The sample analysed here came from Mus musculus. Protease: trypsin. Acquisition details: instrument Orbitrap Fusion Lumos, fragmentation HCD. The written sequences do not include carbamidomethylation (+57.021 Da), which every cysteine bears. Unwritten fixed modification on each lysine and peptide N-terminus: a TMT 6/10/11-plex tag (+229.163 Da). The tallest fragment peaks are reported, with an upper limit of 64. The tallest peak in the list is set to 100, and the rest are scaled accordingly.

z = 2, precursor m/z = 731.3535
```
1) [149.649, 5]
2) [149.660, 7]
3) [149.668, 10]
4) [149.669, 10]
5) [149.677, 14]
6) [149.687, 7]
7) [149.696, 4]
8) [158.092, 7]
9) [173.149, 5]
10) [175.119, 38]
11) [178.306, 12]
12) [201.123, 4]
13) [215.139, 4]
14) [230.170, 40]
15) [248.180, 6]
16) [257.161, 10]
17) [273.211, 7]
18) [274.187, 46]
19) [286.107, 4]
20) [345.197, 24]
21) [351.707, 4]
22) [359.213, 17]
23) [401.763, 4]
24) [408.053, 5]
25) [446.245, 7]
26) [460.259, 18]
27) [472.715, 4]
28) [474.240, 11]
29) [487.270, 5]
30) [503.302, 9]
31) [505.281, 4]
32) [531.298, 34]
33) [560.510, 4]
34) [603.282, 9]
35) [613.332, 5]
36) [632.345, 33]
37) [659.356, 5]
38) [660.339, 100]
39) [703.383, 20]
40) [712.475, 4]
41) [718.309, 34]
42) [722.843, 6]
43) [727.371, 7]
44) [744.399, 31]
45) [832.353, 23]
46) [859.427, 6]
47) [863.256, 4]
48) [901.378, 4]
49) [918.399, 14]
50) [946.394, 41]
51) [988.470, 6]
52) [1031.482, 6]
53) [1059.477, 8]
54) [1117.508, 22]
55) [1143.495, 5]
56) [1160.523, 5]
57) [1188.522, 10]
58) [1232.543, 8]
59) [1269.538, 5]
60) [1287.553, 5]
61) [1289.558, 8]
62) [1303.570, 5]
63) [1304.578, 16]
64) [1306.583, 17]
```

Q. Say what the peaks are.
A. {"y1": 175.119, "y2": 274.187, "y6": 744.399, "y7": 859.427, "y8": 988.470, "y9": 1117.508, "b1": 345.197, "b2": 474.240, "b3": 603.282, "b4": 718.309, "b5": 832.353, "b6": 946.394, "b7": 1059.477, "b8": 1188.522, "y1-NH3": 158.092, "y2-NH3": 257.161, "y5-NH3": 613.332, "y6-NH3": 727.371, "a2": 446.245, "a6": 918.399, "a7": 1031.482, "a8": 1160.523, "precursor-NH3++": 722.843, "intact tag": 230.170}

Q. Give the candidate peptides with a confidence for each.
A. DEEDNNLEVR, probability 0.99

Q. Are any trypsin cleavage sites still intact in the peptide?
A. No.

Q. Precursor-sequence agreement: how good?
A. We calculate m/z 731.3546, so the error is -1.5 ppm.

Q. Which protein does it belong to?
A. Dolichyl-diphosphooligosaccharide--protein glycosyltransferase subunit 1 (Rpn1, Q91YQ5), residues 93 to 102.